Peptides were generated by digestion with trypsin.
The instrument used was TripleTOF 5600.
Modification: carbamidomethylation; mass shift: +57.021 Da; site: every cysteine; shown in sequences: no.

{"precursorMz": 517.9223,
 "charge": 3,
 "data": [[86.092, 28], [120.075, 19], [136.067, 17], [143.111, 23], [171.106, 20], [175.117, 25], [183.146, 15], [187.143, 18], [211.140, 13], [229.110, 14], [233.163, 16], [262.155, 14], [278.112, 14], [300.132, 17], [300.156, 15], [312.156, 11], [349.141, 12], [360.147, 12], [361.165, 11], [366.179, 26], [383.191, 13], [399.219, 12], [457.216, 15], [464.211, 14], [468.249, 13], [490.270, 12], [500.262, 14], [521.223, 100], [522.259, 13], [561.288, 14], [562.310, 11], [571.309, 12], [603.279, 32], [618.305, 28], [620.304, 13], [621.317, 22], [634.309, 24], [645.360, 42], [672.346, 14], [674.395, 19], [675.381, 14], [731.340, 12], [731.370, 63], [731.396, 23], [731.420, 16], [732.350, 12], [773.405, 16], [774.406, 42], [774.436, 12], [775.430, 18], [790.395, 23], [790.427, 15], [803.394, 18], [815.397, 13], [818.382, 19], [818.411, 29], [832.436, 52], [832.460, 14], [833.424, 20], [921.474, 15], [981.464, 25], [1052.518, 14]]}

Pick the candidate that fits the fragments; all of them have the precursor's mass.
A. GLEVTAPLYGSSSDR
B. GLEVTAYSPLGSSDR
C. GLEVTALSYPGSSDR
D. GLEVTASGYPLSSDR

Option B. Matched b and y ions: 8 for A, 12 for B, 9 for C and 8 for D.

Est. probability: 99%
Peak annotations: 175.117 (y1+), 300.156 (b3+), 360.147 (y3-NH3+), 399.219 (b4+), 464.211 (y4+), 500.262 (b5+), 521.223 (y5+), 571.309 (b6+), 618.305 (y12-NH3++), 634.309 (y6+), 731.370 (y7+), 803.394 (b8-H2O+), 818.411 (y8+), 981.464 (y9+), 1052.518 (y10+)